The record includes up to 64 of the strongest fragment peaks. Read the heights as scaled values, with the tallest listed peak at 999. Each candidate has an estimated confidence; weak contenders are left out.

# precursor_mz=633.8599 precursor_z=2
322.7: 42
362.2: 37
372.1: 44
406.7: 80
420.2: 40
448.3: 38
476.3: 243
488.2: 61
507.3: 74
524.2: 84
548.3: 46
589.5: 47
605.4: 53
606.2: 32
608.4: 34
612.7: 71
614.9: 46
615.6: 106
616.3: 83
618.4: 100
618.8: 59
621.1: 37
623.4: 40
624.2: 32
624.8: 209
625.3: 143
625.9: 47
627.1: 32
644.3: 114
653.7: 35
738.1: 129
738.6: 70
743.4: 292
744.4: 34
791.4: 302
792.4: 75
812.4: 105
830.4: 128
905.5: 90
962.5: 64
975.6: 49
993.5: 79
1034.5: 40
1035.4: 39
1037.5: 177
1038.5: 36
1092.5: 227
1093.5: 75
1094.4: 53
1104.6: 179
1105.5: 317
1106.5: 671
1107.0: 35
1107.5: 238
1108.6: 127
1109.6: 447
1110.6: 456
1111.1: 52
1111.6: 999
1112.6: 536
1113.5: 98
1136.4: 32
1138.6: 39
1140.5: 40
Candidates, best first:
#1 [TMTpro]-GNPAVSYVR [near certain, 99%]
Mods: a TMTpro tag on the N-terminus | Formula: C50[13C]7H92N14[15N]2O16 | Precursor error: -0.0 ppm | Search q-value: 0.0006 | From protein: VWFD domain-containing protein (F7GIC0) | Protein positions: 594-602 | Protein's organism: Macaca mulatta | Measured neutral mass: 1265.705 Da | Order not fixed by the main ion series: P3-A4
Marked peaks: b(1) at 362.2, y(3)-NH3 at 420.2, a(2) at 448.3, b(2) at 476.3, y(4)-NH3 at 507.3, y(4) at 524.2, a(4) at 616.3, y(5) at 623.4, precursor-H2O(2+) at 624.8, b(4) at 644.3, b(5) at 743.4, b(5)+i at 744.4, y(7) at 791.4, y(7)+i at 792.4, b(6)-H2O at 812.4, b(6) at 830.4, y(8) at 905.5, b(7)-H2O at 975.6, b(7) at 993.5, b(8) at 1092.5, b(8)+i at 1093.5

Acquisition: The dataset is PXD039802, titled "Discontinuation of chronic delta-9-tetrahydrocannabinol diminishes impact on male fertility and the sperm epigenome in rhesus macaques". Sample from Macaca mulatta. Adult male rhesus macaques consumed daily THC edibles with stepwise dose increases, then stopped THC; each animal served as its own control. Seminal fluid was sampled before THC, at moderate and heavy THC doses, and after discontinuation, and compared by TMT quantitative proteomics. Sample details: run type: fraction series; material: seminal fluid; mixed conditions: pre-THC, moderate THC, heavy THC and post-discontinuation samples plus pooled reference. Proteolysis: trypsin. Acquisition was done on Orbitrap Fusion. Expect fragment mass errors of up to 0.5 m/z.